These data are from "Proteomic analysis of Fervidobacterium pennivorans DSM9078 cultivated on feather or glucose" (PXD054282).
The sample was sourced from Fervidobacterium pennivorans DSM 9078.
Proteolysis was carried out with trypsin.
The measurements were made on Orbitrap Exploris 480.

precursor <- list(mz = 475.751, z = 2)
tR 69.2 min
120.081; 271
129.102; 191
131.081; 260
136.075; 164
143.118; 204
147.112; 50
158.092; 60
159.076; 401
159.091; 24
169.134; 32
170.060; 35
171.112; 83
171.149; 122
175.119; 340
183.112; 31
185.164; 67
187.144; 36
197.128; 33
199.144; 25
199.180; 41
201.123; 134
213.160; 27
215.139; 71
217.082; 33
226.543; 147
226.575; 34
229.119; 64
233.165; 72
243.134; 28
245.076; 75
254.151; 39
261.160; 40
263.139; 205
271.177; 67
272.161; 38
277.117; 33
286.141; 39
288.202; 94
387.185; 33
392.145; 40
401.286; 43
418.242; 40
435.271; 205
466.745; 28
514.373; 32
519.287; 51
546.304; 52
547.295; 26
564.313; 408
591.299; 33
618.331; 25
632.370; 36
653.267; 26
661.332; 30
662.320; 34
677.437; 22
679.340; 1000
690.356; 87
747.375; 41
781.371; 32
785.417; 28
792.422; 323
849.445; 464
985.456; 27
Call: TGLDEFLR (firm)
Elemental formula: C42H67N11O14; Share of listed intensity explained: 73%; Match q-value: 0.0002; Organism: Fervidobacterium pennivorans; Precursor neutral mass: 949.487 Da
Peak annotations:
ion	m/z
Imm-F	120.081
a2	131.081
internal GL-CO	143.118
y1-NH3	158.092
b2	159.076
internal GL	171.112
y1	175.119
internal LD-CO	201.123
internal DE-CO	217.082
internal LD	229.119
internal FL-CO	233.165
internal DE	245.076
b3-H2O	254.151
internal FL	261.160
y2-NH3	271.177
b3	272.161
internal EF	277.117
internal GLD	286.141
y2	288.202
b4	387.185
internal DEF	392.145
y3-NH3	418.242
y3	435.271
p-H2O^2	466.745
y4-H2O	546.304
y4	564.313
y5-H2O	661.332
y5-NH3	662.320
y5	679.340
y6	792.422
y7	849.445
Likely also present: NRVTFEYILIR/3 at m/z 475.27, with y3 401.286, y4 514.373, b5 618.331, y5 677.437, b6 747.375